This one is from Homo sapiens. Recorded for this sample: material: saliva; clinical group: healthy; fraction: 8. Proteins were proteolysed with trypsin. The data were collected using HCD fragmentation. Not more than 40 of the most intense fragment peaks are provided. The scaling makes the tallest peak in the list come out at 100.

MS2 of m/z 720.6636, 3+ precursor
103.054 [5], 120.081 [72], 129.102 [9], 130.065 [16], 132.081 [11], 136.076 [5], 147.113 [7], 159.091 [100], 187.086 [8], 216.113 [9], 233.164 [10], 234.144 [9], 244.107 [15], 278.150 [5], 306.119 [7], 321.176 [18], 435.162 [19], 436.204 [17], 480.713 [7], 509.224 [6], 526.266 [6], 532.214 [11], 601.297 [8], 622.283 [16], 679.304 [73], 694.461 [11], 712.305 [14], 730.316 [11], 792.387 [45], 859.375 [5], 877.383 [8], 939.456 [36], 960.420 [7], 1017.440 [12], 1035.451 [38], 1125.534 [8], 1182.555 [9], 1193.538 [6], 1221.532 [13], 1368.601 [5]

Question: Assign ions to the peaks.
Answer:
immonium F: 120.081
y1-18: 129.102
y1: 147.113
immonium W: 159.091
GW-28 internal: 216.113
y2: 234.144
GW internal: 244.107
b3: 306.119
y3: 321.176
b4: 435.162
y4: 436.204
b9-18^2+: 480.713
b10-18^2+: 509.224
b5: 532.214
PPTFTG internal: 601.297
y5: 622.283
y6: 679.304
b7-18: 712.305
b7: 730.316
y7: 792.387
b8-18: 859.375
b8: 877.383
y8: 939.456
b9-18: 960.420
b10-18: 1017.440
b10: 1035.451
y9: 1125.534
y10: 1182.555
a11: 1193.538
b11: 1221.532
b12: 1368.601

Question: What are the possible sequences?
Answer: (-17.03)-QGHEPPTFTGWFLGWDSSK (99%)

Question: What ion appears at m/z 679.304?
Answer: m/z: 679.304 | Ion: y6 | Description: the last 6 residues (GWDSSK), charge 1+

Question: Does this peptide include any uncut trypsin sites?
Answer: Zero missed sites.

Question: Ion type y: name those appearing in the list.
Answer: y1, y2, y3, y4, y5, y6, y7, y8, y9 and y10.

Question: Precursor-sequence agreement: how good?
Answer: Using the theoretical m/z of 720.6656, one obtains an error of -2.7 ppm.